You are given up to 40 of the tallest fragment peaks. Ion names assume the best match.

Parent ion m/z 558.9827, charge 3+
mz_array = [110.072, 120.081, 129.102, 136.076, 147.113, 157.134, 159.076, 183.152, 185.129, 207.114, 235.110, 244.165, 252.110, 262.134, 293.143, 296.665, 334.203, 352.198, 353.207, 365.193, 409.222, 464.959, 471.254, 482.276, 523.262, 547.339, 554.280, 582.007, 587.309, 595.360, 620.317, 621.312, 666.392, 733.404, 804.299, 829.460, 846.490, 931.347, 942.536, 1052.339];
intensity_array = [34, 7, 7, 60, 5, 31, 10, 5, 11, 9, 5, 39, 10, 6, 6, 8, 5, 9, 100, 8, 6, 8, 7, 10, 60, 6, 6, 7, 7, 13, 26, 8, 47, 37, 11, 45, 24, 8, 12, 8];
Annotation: 147.113 y1 +K, 244.165 y2 +P, 482.276 y4 +TH, 595.360 y5 +I, 666.392 y6 +A, 829.460 y7 +Y, 942.536 y8 +I, 159.076 b2 +SA, 409.222 b4 +IH, 523.262 b5 +N, 262.134 b5^2+, 620.317 b6 +P, 733.404 b7 +I, 846.490 b8 +I, 129.102 y1-H2O, 157.134 internal AI-CO, 185.129 internal AI, 207.114 internal YA-CO, 235.110 internal YA, 252.110 internal HN, 352.198 internal ITH, 365.193 internal IHN, 110.072 Imm-H, 136.076 Imm-Y
Peptide call: SAIHNPIIYAITHPK
Confidence: confident, 99%
PTMs: none
Elemental formula: C78H123N21O20
Monoisotopic mass: 1673.9253 Da
Precursor mass error: +0.6 ppm
Source protein: Melanopsin (OPN4, Q9UHM6)
Location: 342-356
Observed mass: 1673.926 Da
Order taken from the database: S1-A2, I3-H4, T12-H13

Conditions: Source organism: Homo sapiens. Peptides were fragmented with HCD.